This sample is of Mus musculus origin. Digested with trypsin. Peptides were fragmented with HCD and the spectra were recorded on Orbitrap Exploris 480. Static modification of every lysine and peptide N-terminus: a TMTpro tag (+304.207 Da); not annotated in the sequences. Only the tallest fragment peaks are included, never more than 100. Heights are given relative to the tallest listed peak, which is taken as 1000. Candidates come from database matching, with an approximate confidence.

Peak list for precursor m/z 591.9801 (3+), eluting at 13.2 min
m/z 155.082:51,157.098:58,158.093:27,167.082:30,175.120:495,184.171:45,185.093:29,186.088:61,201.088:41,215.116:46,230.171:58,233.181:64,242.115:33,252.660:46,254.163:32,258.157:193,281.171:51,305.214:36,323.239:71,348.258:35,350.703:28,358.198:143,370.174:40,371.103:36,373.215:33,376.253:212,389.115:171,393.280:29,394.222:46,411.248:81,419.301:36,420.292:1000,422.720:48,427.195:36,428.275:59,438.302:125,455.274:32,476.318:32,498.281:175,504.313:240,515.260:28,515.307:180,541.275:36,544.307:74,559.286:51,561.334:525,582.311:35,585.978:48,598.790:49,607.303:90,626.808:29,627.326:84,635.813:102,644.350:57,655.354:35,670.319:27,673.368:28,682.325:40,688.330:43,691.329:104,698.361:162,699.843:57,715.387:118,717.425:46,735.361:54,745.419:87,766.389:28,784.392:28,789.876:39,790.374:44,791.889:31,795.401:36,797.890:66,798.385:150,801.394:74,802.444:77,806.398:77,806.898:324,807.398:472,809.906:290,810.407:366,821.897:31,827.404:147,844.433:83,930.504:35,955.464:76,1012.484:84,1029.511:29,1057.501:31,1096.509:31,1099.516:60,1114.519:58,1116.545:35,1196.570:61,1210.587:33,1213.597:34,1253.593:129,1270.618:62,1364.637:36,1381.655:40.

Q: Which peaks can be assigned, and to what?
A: 155.082 (GP internal); 157.098 (PS-28 internal); 158.093 (y1-17); 167.082 (PS-18 internal); 175.120 (y1); 185.093 (PS internal); 186.088 (QG internal); 201.088 (EA internal); 242.115 (GPS internal); 254.163 (PR internal); 258.157 (y4^2+); 305.214 (intact tag); 348.258 (a1); 358.198 (y6^2+); 370.174 (QGPS internal); 376.253 (b1); 411.248 (y3-17); 422.720 (y7^2+); 428.275 (y3); 476.318 (a2); 498.281 (y4-17); 504.313 (b2); 515.260 (y9^2+); 515.307 (y4); 544.307 (b3-17); 561.334 (b3); 585.978 (precursor-18^3+); 598.790 (y11-17^2+); 607.303 (y11^2+); 626.808 (y12-18^2+); 627.326 (y5-17); 635.813 (y12^2+); 644.350 (y5); 691.329 (y13-17^2+); 698.361 (y6-17); 699.843 (y13^2+); 715.387 (y6); 717.425 (a5); 745.419 (b5); 791.889 (b13-17^2+); 802.444 (b6); 827.404 (y7-17); 844.433 (y7); 930.504 (b7); 955.464 (y8-17); 1012.484 (y9-17); 1029.511 (y9); 1099.516 (y10-17); 1116.545 (y10); 1196.570 (y11-17); 1213.597 (y11); 1253.593 (y12-17); 1270.618 (y12); 1381.655 (y13-17)

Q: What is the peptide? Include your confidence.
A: AQGPSGQEAESPRR
Confidence: firm, 99%

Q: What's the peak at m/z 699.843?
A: m/z 699.843, ion y13^2+, the last 13 residues (QGPSGQEAESPRR), charge 2+.

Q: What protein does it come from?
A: Protein bassoon (Bsn, O88737), residues 111 to 124.

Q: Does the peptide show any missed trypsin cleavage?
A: Yes; the enzyme missed 1, after R13.

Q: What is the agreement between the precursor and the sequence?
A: Error +5.3 ppm vs. calculated m/z 591.9769.